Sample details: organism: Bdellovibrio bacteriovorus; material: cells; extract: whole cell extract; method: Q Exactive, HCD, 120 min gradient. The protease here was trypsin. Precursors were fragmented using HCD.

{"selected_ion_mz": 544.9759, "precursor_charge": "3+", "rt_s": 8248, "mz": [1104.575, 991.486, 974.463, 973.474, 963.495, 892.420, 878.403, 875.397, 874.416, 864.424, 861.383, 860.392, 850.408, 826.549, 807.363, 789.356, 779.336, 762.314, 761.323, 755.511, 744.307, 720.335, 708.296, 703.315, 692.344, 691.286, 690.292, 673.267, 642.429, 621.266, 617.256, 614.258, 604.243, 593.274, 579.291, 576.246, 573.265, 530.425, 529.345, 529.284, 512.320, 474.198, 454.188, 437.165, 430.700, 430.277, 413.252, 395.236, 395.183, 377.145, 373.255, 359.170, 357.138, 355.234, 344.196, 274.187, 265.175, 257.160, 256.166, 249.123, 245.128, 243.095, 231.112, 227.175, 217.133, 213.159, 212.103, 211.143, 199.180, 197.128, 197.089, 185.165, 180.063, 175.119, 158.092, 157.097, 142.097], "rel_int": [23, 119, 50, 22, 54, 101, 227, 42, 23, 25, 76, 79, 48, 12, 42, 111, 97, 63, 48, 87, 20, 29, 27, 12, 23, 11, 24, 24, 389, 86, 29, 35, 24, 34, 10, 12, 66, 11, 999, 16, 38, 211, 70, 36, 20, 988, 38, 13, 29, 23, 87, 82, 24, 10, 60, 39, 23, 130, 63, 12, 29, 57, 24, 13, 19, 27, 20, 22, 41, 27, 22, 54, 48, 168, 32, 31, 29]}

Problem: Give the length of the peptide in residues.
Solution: 15 residues.

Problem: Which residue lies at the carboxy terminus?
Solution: Arginine (R)

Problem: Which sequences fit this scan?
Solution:
* VPFNDFSALIVGVVR 98%

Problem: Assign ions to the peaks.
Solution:
- 529.345: y5
- 430.277: y4
- 642.429: y6
- 878.403: b8
- 474.198: int PFND
- 175.119: y1
- 257.160: y2-NH3
- 991.486: b9
- 789.356: b7-H2O
- 755.511: y7
- 373.255: y3
- 621.266: int PFNDF
- 359.170: int PFN
- 860.392: b8-H2O
- 861.383: b8-NH3
- 573.265: b5
- 256.166: int VGV
- 344.196: b3
- 185.165: int IV-CO
- 963.495: a9
- 974.463: b9-NH3
- 850.408: a8
- 807.363: b7
- 199.180: int LI-CO
- 274.187: y2
- 512.320: y5-NH3
- 413.252: y4-NH3
- 158.092: y1-NH3
- 157.097: int VG
- 720.335: b6
- 245.128: int PF
- 708.296: int PFNDFS
- 197.128: b2
- 213.159: int IV
- 265.175: y5^2+
- 692.344: a6
- 1104.575: b10
- 377.145: int FND
- 973.474: b9-H2O
- 217.133: int PF-CO
- 227.175: int LI
- 826.549: y8
- 703.315: b6-NH3
- 355.234: int VGVV

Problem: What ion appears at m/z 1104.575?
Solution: The ion observed at m/z 1104.575 is b10. It represents the first 10 residues (VPFNDFSALI), charge 1+.

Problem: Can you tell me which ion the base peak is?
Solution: m/z 529.345 is y5: the last 5 residues (VGVVR), charge 1+.

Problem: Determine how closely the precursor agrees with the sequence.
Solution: That is an error of +1.4 ppm, since the calculated m/z is 544.9751.

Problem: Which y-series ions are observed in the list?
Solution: y1, y2, y3, y4, y5, y6, y7 and y8.